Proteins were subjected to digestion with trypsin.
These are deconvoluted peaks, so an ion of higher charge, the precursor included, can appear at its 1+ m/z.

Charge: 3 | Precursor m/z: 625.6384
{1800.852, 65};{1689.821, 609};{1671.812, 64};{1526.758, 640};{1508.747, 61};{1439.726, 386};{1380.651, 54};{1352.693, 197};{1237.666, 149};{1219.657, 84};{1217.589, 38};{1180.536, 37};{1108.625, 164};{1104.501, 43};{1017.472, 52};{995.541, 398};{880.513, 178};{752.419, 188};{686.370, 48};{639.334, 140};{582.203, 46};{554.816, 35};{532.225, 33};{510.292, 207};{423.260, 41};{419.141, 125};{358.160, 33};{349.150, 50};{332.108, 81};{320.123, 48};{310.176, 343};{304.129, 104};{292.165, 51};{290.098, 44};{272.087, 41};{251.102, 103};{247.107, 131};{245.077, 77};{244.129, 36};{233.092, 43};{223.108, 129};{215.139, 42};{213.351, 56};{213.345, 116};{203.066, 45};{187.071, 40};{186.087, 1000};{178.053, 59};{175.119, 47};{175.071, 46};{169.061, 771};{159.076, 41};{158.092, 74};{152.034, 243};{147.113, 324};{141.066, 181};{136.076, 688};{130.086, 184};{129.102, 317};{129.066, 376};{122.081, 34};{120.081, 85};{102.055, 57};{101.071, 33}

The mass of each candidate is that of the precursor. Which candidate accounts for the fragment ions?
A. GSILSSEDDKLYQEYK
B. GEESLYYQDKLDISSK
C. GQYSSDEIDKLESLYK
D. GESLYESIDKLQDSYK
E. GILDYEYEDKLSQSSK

C
Match counts for b and y ions: 2 for A, 2 for B, 17 for C, 3 for D and 1 for E.

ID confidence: confident, 99%
Ion assignments: y1 147.113, y2 310.176, y3 423.260, y4 510.292, y5 639.334, y6 752.419, y7 880.513, y8 995.541, y9 1108.625, y9^2+ 554.816, y10 1237.666, y11 1352.693, y12 1439.726, y13 1526.758, y14 1689.821, b2 186.087, b3 349.150, y1-H2O 129.102, y1-NH3 130.086, y2-H2O 292.165, y10-H2O 1219.657, y13-H2O 1508.747, y14-H2O 1671.812, y15-NH3 1800.852, b2-NH3 169.061, a2 158.092, int SS 175.071, int SD 203.066, int YS-CO 223.108, int YS-H2O 233.092, int DK 244.129, int DE 245.077, int YS 251.102, int SSD-H2O 272.087, int SSD 290.098, int SDE 332.108, int DEI 358.160, int SSDE 419.141, imm. Q 101.071, imm. E 102.055, imm. Y 136.076